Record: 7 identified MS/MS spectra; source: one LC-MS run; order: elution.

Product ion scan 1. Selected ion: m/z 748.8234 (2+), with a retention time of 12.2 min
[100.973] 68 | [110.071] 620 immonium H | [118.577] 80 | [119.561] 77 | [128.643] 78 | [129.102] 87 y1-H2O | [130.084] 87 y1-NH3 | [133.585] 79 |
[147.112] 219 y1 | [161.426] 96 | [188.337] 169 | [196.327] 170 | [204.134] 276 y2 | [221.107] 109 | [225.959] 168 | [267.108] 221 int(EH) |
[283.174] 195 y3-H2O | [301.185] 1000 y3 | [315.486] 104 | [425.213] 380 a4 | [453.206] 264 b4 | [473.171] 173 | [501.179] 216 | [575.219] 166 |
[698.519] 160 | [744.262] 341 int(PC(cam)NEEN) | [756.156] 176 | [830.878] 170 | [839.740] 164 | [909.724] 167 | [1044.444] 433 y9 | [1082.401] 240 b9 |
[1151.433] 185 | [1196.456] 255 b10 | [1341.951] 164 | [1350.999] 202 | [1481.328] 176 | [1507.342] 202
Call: VSEHPC(cam)NEENPGK, 0.90

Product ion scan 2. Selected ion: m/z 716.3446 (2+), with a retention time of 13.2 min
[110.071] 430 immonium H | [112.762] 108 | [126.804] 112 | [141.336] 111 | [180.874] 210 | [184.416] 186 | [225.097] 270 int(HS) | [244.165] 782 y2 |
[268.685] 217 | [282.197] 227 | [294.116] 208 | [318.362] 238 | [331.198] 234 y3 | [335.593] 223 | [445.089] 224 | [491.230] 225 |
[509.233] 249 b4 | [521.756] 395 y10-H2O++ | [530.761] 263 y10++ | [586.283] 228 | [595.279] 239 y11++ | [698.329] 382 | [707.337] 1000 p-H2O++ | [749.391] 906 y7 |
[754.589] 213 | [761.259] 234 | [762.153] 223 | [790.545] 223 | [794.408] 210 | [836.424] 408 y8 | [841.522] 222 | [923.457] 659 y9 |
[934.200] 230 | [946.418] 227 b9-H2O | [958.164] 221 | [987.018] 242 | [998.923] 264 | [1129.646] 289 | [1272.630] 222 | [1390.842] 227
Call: EIEHSSPPSHSPK, 0.99

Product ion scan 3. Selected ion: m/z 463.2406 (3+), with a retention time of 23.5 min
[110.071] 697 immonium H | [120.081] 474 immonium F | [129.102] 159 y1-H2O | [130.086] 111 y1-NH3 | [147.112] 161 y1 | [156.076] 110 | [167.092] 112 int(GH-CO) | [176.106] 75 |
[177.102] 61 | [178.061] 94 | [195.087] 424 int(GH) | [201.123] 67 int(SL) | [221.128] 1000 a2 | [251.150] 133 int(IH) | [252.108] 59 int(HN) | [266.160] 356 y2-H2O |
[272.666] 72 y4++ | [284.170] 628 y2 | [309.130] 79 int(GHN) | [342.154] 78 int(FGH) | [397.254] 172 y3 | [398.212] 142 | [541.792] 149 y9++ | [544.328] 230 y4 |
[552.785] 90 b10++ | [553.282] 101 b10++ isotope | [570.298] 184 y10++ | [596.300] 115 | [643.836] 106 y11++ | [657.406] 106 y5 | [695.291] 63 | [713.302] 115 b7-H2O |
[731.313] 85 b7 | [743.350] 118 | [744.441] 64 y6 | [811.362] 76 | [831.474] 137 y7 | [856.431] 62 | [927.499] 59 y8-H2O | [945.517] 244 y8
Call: TFGHNSSLFIHK, 0.99

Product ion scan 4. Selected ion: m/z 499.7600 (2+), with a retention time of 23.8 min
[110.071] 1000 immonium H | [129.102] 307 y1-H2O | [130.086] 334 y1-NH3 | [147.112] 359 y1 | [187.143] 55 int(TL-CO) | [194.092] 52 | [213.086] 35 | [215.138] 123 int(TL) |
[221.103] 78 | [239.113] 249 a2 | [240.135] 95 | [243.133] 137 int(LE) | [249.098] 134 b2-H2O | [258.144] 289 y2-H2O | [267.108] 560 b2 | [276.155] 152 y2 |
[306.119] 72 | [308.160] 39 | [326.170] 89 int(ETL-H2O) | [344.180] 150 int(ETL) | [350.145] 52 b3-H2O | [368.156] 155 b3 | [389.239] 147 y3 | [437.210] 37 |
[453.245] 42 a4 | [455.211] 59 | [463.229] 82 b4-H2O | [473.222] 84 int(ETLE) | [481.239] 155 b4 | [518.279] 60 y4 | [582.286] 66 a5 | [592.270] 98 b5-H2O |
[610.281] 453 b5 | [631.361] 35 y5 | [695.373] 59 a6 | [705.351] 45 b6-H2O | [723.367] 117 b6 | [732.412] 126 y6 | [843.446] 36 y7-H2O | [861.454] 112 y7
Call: HETLELEK, 0.99

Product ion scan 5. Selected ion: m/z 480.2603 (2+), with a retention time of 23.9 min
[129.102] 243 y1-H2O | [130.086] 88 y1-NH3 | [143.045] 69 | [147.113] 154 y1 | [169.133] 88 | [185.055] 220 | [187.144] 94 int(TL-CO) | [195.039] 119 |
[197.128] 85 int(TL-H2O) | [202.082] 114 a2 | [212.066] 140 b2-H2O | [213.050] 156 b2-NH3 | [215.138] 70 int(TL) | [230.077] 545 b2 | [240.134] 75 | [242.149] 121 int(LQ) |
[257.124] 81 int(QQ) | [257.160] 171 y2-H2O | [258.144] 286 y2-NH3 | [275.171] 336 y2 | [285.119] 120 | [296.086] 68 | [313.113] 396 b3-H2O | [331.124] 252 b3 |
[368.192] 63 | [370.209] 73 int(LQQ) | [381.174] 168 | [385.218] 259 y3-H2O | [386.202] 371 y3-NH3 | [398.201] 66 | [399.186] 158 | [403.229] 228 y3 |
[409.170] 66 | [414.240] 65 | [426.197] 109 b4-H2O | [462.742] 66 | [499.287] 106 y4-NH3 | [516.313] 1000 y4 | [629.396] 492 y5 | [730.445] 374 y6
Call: DNTLLQQK, 0.99

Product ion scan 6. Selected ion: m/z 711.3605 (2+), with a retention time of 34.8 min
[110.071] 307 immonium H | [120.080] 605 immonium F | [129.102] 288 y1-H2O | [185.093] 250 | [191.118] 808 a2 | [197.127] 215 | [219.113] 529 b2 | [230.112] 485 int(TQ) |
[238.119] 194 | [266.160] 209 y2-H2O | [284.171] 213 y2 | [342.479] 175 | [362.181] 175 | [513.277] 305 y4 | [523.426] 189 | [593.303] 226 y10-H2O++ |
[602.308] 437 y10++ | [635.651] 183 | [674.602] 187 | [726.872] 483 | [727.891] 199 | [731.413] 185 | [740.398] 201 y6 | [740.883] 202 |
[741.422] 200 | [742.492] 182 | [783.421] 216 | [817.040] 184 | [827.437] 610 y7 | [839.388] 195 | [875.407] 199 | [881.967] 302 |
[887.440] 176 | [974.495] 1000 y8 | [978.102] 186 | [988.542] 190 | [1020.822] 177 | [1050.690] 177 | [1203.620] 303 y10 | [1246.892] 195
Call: AFTQFSNLTQHK, 0.99

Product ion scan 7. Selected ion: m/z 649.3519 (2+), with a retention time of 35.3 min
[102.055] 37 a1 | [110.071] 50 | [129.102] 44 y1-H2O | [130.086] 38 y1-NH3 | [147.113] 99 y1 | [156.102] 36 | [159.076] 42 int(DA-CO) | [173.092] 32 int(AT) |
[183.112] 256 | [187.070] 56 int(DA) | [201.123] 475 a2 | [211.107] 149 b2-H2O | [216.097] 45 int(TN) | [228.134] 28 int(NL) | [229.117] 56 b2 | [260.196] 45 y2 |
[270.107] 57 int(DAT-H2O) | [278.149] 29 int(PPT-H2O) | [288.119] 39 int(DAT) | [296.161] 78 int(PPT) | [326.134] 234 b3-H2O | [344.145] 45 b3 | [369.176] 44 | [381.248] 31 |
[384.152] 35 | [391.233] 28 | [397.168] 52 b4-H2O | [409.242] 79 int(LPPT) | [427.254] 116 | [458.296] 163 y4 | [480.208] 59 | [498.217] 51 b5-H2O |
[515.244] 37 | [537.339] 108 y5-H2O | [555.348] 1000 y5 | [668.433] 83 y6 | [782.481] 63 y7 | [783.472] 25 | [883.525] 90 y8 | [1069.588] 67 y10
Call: EVDATNLPPTLK, 0.99

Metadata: Experimental condition: run type: standard. Fragmentation type: HCD. These are synthetic peptides, not a digest.